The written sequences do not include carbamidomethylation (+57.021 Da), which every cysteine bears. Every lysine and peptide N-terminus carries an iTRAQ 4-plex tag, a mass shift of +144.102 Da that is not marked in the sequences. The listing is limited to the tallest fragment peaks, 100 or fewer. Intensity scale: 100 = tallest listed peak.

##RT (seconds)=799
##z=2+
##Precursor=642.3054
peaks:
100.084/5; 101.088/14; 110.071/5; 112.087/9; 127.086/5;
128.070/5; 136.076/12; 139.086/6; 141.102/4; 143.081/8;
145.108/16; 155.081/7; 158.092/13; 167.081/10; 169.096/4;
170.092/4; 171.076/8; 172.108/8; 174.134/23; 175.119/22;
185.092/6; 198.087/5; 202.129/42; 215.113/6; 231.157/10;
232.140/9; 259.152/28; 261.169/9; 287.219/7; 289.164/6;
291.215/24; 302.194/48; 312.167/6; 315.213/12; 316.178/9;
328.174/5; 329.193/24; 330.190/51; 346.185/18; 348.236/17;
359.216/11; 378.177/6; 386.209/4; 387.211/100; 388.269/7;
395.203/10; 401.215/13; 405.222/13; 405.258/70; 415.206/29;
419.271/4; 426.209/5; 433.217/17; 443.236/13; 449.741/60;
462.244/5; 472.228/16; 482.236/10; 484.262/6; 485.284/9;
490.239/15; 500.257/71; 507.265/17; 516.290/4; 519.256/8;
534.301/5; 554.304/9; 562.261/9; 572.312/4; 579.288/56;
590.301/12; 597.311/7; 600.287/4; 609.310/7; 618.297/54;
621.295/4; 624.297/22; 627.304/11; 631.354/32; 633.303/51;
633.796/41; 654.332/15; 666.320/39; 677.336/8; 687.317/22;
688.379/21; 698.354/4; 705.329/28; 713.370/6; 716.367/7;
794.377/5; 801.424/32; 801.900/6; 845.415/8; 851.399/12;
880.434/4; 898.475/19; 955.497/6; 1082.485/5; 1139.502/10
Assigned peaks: {"y1": 175.119, "y2": 232.140, "y3": 395.203, "y4": 482.236, "y5": 579.288, "y6": 666.320, "y7": 794.377, "y8": 851.399, "y11": 1082.485, "b1": 202.129, "b2": 289.164, "b3": 346.185, "b4": 433.217, "b5": 490.239, "b6": 618.297, "b7": 705.329, "y1-NH3": 158.092, "y2-NH3": 215.113, "y3-NH3": 378.177, "y5-NH3": 562.261, "b3-H2O": 328.174, "b4-H2O": 415.206, "b5-H2O": 472.228, "b6-H2O": 600.287, "b7-H2O": 687.317, "a1": 174.134, "a2": 261.169, "a4": 405.222, "a5": 462.244, "a6": 590.301, "a7": 677.336, "parent-H2O^2": 633.303, "parent-NH3^2": 633.796, "immonium R-NH3": 112.087, "immonium Y": 136.076, "cleaved tag": 145.108}
Assignment: GSGSGQSPSYGR (prob. 0.99)
Modified residues: only the fixed ones
Error: -4.8 ppm
Share of listed intensity explained: 40%
Backbone bonds with an ion: 11 of 11
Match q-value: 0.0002
Protein: Hornerin (HRNR, Q86YZ3)
Species: Homo sapiens
Order not fixed by the main ion series: none

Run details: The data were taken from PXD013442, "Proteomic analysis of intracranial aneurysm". Organism(s): Homo sapiens. Conditions of this sample: material: brain vessel tissue; groups in itraq mix: control and three intracranial aneurysm subgroups (pooled). The peptides come from proteins digested with trypsin. Which instrument and fragmentation? LTQ Orbitrap and HCD.